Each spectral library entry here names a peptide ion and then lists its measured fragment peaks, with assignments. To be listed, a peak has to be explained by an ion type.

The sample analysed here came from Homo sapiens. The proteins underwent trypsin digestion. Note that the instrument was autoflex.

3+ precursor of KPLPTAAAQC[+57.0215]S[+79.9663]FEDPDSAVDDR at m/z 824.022
290.1475	22	y2
405.1685	36	y3
437.7007	59	y8^2
495.2103	33	y9^2
519.7783	12	b10^2
554.2831	14	b11-98^2
559.7338	12	y10^2
608.3714	19	b6
627.8143	34	b12-98^2
679.4142	20	b7
692.3374	19	b13-98^2
741.3282	41	b13^2
741.8288	42	b13^2 13C
749.8538	13	b14-98^2
750.3577	15	b14-98^2 13C
750.4490	18	b8
777.3374	28	y7
796.7806	15	y13^2
798.8412	74	b14^2
818.3430	11	precursor-17^3
818.6831	26	precursor-17^3 13C
874.3901	100	y8
878.5076	25	b9
948.3956	12	b17^2
989.4142	68	y9
Reliability: very high, 99%

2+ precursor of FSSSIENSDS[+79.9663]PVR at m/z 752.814
217.0975	13	b2-18
391.1624	16	b4-18
409.1645	15	b4
494.2556	26	a5
504.2430	19	b5-18
522.2507	21	b5
626.7642	25	y11-18^2
633.2921	13	b6-18
635.7686	22	y11^2
651.2893	14	b6
653.2609	15	y5
679.2809	23	y12^2
740.2999	56	y6
744.3095	32	precursor-17^2
756.3642	33	y7-98
854.3393	38	y7
885.4147	25	y8-98
965.3908	14	y8-18
983.3831	100	y8
1270.5248	35	y11
Reliability: very high, 99%

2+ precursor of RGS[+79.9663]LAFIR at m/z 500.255
214.1280	2	b2
271.1735	3	y2-17
396.2267	3	b4-98
435.2665	6	y3
451.2683	100	precursor-98^2
467.2700	5	b5-98
491.7465	8	precursor-17^2
506.3025	4	y4
565.2407	2	b5
614.3392	7	b6-98
619.3879	11	y5
684.3190	2	a6
688.4053	6	y6-98
712.3087	12	b6
727.4157	6	b7-98
745.4297	14	y7-98
825.3981	8	b7
Reliability: very high, 99%